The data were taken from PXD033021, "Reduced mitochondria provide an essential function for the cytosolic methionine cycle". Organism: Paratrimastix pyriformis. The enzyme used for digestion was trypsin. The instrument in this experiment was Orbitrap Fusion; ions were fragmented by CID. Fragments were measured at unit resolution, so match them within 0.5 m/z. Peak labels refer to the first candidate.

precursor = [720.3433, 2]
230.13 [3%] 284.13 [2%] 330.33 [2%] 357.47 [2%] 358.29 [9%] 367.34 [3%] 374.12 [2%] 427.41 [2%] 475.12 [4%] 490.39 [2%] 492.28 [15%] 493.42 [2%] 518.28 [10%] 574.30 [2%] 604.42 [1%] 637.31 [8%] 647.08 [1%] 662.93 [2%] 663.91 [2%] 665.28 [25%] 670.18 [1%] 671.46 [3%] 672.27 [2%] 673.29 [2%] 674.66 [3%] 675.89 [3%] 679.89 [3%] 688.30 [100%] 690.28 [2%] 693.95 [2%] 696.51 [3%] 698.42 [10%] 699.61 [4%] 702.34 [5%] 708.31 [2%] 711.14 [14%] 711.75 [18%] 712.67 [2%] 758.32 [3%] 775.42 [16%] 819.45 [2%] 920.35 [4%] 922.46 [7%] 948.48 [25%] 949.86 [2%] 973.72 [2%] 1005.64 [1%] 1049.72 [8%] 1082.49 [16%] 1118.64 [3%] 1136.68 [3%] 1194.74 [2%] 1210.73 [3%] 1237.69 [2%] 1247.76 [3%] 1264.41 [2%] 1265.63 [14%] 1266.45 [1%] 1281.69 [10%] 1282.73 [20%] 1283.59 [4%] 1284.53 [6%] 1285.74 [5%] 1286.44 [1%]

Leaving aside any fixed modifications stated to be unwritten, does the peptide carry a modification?
Yes, a TMT 6/10/11-plex tag on the N-terminus and carbamidomethylation on C2.

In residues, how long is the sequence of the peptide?
It has 10 residues.

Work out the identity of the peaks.
492.28: y4 | 775.42: y7 | 922.46: y8 | 1082.49: y9 | 358.29: b1 | 518.28: b2 | 665.28: b3 | 819.45: b5 | 948.48: b6 | 1049.72: b7 | 1136.68: b8 | 1265.63: b9 | 758.32: y7-NH3 | 1118.64: b8-H2O | 330.33: a1 | 637.31: a3 | 711.14: parent-H2O++ | 493.42: y4 iso1 | 1266.45: b9 iso1

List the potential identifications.
[TMT6plex]-QC[Carbamidomethyl]FPGETSER, 0.99

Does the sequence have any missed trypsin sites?
The peptide contains none.

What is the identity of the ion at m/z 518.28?
It is b2 at m/z 518.28: the first 2 residues (QC), charge 1+.

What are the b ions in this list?
b1, b2, b3, b5, b6, b7, b8 and b9.